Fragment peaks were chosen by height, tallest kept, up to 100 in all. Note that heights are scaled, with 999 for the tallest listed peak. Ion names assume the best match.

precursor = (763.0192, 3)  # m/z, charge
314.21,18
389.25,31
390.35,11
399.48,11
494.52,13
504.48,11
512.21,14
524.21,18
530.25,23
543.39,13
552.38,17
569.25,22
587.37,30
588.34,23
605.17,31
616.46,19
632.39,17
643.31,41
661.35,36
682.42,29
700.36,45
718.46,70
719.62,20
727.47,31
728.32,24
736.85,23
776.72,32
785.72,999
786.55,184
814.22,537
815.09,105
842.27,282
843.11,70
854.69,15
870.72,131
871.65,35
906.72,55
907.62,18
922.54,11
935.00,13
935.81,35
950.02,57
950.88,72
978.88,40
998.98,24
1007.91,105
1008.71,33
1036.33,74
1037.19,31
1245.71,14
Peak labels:
- y14++, 736.85
- y15++, 785.72
- y17++, 906.72
- y18++, 950.02
- y19++, 1007.91
- b3, 389.25
- b5, 605.17
- b6, 718.46
- b19++, 978.88
- b6-H2O, 700.36
- y16++ or b16++, 842.27
- b3 isotope, 390.35
- b6 isotope, 719.62
Best match: (cam)-SEDSELPPQTASEAPSEGSRR (very low); else SE(cam)DSELPPQTASEAPSEGSRR (very low); else SED(cam)SELPPQTASEAPSEGSRR (very low)
Too few site-determining ions to place the modification firmly.

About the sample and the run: The sample under study is from Homo sapiens. Conditions of this sample: strain: MDA-MB-231; material: cells; extract: avidin pulldown of biotinylated proteins. Proteins were digested with trypsin. The instrument was LTQ Orbitrap Velos. Low-resolution MS/MS; allow 0.5 m/z on fragment masses.